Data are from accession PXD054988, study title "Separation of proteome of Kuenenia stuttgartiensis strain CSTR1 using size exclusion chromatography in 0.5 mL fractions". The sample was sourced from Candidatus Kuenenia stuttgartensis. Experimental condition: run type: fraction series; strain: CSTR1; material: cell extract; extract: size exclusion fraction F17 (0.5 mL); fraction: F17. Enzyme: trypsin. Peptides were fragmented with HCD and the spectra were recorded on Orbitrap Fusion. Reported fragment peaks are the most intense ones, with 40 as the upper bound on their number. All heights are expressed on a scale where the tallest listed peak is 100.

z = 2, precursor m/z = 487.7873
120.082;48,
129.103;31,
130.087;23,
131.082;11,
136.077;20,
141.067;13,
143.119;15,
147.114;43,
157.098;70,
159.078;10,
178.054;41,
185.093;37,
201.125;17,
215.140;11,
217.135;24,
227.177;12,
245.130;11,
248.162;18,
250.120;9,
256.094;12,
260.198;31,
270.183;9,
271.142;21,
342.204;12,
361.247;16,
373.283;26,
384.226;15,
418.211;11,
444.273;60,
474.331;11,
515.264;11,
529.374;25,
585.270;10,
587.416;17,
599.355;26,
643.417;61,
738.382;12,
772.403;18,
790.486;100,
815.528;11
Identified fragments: y1 +K 147.114, y2 +L 260.198, y3 +I 373.283, y5 +GV 529.374, y6 +N 643.417, y7 +F 790.486, y8++ +P 444.273, b2 +SP 185.093, y1-H2O 129.103, y1-NH3 130.087, b6-NH3 585.270, a2 157.098, int(PF-CO) 217.135, int(IL) 227.177, int(PF) 245.130, int(GVI) 270.183, int(NGV) 271.142, int(NGVI) 384.226, int(FNGV) 418.211, int(PFNGV) 515.264, imm(F) 120.082
Putative peptide: SPFNGVILK (near certain)
Chemical formula: C46H75N11O12
Precursor mass error: +0.4 ppm
Share of listed intensity explained: 69%
Cleavages seen: 7 of 8
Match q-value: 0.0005
Source protein: Uncharacterized protein (acrA_1, Q1Q0Q1)
Organism: Kuenenia stuttgartiensis
Probably co-isolated: GTDILIITK, 2+, precursor 487.30. Ions: b2 159.078, y2 248.162, y3 361.247, y4 474.331, y5 587.416, y7 815.528